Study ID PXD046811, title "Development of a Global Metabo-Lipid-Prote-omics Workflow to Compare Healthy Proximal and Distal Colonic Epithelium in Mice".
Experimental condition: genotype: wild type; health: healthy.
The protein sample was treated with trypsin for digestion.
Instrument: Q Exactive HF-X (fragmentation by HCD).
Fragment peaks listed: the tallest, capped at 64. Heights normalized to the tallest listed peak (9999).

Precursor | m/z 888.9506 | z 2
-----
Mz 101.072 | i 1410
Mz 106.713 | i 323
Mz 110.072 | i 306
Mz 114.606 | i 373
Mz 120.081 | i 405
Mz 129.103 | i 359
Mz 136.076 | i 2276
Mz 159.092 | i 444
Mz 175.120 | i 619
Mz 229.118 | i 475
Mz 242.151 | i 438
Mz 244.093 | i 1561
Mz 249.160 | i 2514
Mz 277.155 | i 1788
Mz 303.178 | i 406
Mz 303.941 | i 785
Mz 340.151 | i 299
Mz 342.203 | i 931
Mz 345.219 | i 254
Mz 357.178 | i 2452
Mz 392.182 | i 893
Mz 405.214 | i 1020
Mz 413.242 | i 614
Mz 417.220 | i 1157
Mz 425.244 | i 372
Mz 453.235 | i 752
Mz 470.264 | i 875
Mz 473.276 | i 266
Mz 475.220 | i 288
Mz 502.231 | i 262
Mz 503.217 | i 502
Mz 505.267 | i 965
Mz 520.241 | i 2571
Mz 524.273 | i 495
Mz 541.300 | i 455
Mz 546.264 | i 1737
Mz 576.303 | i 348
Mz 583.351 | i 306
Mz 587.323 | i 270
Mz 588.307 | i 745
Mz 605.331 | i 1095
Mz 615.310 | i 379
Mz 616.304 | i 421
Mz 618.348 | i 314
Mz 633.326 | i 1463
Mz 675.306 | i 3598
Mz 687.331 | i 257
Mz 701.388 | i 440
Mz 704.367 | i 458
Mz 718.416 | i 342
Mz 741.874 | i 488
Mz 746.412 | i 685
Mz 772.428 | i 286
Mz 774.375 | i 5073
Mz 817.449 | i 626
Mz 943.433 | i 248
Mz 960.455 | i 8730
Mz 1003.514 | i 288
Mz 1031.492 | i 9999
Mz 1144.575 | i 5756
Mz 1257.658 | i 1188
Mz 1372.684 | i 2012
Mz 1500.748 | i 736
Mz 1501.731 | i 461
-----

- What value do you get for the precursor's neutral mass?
  The neutral mass is 1775.887 Da, from (m/z − 1.00728) × 2.

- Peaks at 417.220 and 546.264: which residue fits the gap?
  Peak-to-peak difference 129.044; matches glutamate (E), residue mass 129.043.

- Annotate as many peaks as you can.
  y1 +R (175.120); y2 +Q (303.178); y3 +N (417.220); y4 +E (546.264); y5 +E (675.306); y6 +V (774.375); y7 +W (960.455); y8 +A (1031.492); y9 +L (1144.575); y10 +L (1257.658); y11 +D (1372.684); y12 +Q (1500.748); b2 +YL (277.155); b3 +Q (405.214); b4 +D (520.241); b5 +L (633.326); b6 +L (746.412); b7 +A (817.449); y7-NH3 (943.433); y12-H2O++ (741.874); b4-H2O (502.231); b4-NH3 (503.217); b5-H2O (615.310); b5-NH3 (616.304); a2 (249.160); a5 (605.331); a6 (718.416); int. DL (229.118); int. LQ (242.151); int. QD (244.093); int. DLL (342.203); int. LQD (357.178); int. DLLA (413.242); int. LQDL (470.264); imm. Q (101.072); imm. Y (136.076); imm. W (159.092)

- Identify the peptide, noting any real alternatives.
  YLQDLLAWVEENQR [high]

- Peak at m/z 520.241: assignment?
  m/z 520.241 corresponds to b4, i.e. the first 4 residues (YLQD), charge 1+.

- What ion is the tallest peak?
  The signal at m/z 1031.492 corresponds to y8, namely the last 8 residues (AWVEENQR), charge 1+.